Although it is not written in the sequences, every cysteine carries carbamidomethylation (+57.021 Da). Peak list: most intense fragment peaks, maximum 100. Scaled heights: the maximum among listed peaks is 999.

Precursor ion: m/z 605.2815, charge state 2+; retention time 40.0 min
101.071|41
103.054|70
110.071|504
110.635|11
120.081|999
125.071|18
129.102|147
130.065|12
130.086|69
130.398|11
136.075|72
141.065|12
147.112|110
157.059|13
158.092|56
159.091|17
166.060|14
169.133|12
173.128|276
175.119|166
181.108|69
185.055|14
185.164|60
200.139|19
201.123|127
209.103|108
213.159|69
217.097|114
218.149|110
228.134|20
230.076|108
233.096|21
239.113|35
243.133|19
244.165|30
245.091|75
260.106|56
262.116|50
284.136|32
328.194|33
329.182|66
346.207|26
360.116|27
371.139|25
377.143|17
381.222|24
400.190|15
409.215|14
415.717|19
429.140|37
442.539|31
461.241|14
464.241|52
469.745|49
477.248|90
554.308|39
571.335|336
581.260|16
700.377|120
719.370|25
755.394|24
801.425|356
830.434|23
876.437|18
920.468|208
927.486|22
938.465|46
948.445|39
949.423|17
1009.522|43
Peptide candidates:
* FNDNLEMQAK (high, 99%)
PTMs: none; Mass error: -0.9 ppm; Explained intensity: 37%; Bonds covered: 7 of 9; Source protein: P83100 family protein (HMPREF9195_00864, A0AA87NV34); Location: 543-552
Ion assignments:
| m/z | ion |
|---|---|
| 101.071 | imm. Q |
| 120.081 | imm. F |
| 129.102 | y1-H2O |
| 130.086 | y1-NH3 |
| 147.112 | y1 |
| 200.139 | y2-H2O |
| 201.123 | y2-NH3 |
| 218.149 | y2 |
| 245.091 | b2-NH3 |
| 262.116 | b2 |
| 328.194 | y3-H2O |
| 329.182 | y3-NH3 |
| 346.207 | y3 |
| 360.116 | b3-NH3 |
| 377.143 | b3 |
| 477.248 | y4 |
| 719.370 | y6 |
| 948.445 | y8 |

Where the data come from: Conditions of this sample: material: cell pellet. The digesting enzyme was trypsin. Measured on Q Exactive.